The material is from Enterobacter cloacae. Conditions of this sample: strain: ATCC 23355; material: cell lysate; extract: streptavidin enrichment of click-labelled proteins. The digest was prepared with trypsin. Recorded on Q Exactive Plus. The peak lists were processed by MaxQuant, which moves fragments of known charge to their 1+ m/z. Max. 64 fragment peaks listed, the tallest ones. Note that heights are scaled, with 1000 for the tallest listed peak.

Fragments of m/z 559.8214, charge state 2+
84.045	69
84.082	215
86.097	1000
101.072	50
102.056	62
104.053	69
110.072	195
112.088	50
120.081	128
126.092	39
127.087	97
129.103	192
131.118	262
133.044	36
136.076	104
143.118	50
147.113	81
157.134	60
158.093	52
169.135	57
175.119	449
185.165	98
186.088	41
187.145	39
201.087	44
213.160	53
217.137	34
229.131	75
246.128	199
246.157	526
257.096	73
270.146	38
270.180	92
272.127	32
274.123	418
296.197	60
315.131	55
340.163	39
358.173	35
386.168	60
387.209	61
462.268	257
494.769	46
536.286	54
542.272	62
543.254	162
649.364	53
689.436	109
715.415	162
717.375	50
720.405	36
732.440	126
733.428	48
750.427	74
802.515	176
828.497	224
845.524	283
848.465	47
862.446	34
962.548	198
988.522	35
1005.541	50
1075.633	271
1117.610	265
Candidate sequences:
#1 LC[+57.0215]LK[+43.0058]VSTVR, probability 0.85
#2 something unlisted, probability 0.15
Mods: carbamidomethylation on C2 and carbamylation on K4; Elemental formula: C47H87N15O14S; Monoisotopic mass: 1117.6278 Da; Mass error: +0.4 ppm; Share of listed intensity explained: 41%; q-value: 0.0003; Neutral mass: 1117.628 Da
Peaks accounted for:
84.045	69 <?>
84.082	215 <?>
86.097	1000 <imm L/I>
101.072	50 <?>
102.056	62 <?>
104.053	69 <?>
110.072	195 <?>
112.088	50 <imm R-NH3>
120.081	128 <?>
126.092	39 <?>
127.087	97 <?>
129.103	192 <?>
131.118	262 <?>
133.044	36 <imm C(cam)>
136.076	104 <?>
143.118	50 <?>
147.113	81 <?>
157.134	60 <?>
158.093	52 <y1-NH3>
169.135	57 <?>
175.119	449 <y1>
185.165	98 <?>
186.088	41 <?>
187.145	39 <?>
201.087	44 <?>
213.160	53 <?>
217.137	34 <?>
229.131	75 <?>
246.128	199 <a2>
246.157	526 <?>
257.096	73 <?>
270.146	38 <?>
270.180	92 <?>
272.127	32 <?>
274.123	418 <b2>
296.197	60 <?>
315.131	55 <?>
340.163	39 <?>
358.173	35 <?>
386.168	60 <?>
387.209	61 <b3>
462.268	257 <y4>
494.769	46 <y8-NH3++>
536.286	54 <?>
542.272	62 <?>
543.254	162 <?>
649.364	53 <?>
689.436	109 <?>
715.415	162 <y6-NH3>
717.375	50 <?>
720.405	36 <?>
732.440	126 <y6>
733.428	48 <?>
750.427	74 <?>
802.515	176 <?>
828.497	224 <y7-NH3>
845.524	283 <y7>
848.465	47 <?>
862.446	34 <?>
962.548	198 <?>
988.522	35 <y8-NH3>
1005.541	50 <?>
1075.633	271 <?>
1117.610	265 <?>